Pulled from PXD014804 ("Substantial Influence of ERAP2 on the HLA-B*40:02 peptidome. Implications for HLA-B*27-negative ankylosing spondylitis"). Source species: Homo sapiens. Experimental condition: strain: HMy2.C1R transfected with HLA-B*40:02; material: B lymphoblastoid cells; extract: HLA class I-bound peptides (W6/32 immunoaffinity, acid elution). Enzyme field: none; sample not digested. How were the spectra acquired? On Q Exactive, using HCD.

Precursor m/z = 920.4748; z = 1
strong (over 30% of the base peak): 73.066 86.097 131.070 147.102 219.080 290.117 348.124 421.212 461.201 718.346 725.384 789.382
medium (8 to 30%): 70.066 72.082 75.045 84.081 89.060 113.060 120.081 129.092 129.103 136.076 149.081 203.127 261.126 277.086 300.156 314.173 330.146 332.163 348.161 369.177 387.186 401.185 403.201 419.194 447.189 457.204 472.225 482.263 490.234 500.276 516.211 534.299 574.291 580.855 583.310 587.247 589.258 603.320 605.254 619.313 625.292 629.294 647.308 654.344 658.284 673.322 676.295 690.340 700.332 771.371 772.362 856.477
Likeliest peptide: GELSLM[+15.9949]AAL
Estimated probability: 0.99
Runners-up: n/a
Modified residues: oxidation on M6; Theoretical neutral mass: 919.4685 Da; Error: -1.0 ppm; Matched intensity: 41%; Bonds covered: 6 of 8; Stretches of unproven order: G1-L3
What each peak is:
  421.212 y4+
  534.299 y5+
  300.156 b3+
  387.186 b4+
  500.276 b5+
  647.308 b6+
  718.346 b7+
  789.382 b8+
  403.201 y4-H2O+
  603.320 y6-H2O+
  369.177 b4-H2O+
  482.263 b5-H2O+
  583.310 b6-CH4SO+
  629.294 b6-H2O+
  654.344 b7-CH4SO+
  700.332 b7-H2O+
  725.384 b8-CH4SO+
  771.371 b8-H2O+
  619.313 a6+
  856.477 parent-CH4SO+
  290.117 int M[+15.9949]AA
  330.146 int SLM[+15.9949]-H2O
  332.163 int LM[+15.9949]A
  348.161 int SLM[+15.9949]
  419.194 int SLM[+15.9949]A
  86.097 Imm-L/I